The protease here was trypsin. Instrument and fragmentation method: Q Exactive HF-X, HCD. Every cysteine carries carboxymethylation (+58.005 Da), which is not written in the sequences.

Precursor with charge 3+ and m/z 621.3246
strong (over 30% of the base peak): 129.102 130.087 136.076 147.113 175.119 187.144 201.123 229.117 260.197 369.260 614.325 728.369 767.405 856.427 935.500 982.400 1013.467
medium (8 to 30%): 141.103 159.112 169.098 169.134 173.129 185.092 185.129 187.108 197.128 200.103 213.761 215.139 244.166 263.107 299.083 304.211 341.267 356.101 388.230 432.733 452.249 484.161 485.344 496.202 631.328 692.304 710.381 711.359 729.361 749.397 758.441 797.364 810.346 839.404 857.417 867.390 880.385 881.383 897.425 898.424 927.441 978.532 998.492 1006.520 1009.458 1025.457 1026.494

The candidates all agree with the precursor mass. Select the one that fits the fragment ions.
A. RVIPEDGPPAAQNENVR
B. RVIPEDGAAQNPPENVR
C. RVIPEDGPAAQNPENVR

Answer C: RVIPEDGPAAQNPENVR.

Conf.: 0.99
Annotation: y1 = 175.119, y3 = 388.230, y5 = 614.325, y6 = 728.369, y7 = 856.427, y9 = 998.492, b3 = 369.260, b6 = 710.381, b7 = 767.405, b8^2 = 432.733, b9 = 935.500, y7-17 = 839.404, b7-18 = 749.397, b14-17^2 = 729.361, a3 = 341.267, internal PEDGP = 496.202